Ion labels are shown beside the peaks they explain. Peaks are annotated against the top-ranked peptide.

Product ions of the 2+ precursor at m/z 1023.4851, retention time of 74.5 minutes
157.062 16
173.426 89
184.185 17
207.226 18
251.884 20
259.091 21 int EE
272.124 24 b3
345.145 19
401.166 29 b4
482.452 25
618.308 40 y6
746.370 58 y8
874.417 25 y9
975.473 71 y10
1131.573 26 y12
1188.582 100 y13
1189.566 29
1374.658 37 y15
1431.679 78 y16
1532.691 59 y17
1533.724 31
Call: AAEELTGGEGGVTQGAGDDLAK (99%)
Modifications: none
Formula: C83H136N24O36
Matched intensity: 68%
Bonds covered: 11 of 21
Protein match: ATP-dependent metallopeptidase HflB (hflB, C0CVX5)
Taxon: [Clostridium] asparagiforme
Precursor neutral mass: 2044.956 Da

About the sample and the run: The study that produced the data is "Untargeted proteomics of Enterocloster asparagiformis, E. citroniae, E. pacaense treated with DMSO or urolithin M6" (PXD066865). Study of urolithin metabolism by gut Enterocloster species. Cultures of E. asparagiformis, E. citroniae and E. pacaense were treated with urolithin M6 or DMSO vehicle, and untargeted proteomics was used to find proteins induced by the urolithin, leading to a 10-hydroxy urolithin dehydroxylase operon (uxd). Sample conditions: material: cell lysate; treatment: vehicle (DMSO); time: 4 h. Proteins were subjected to digestion with trypsin. Instrument: Orbitrap Fusion.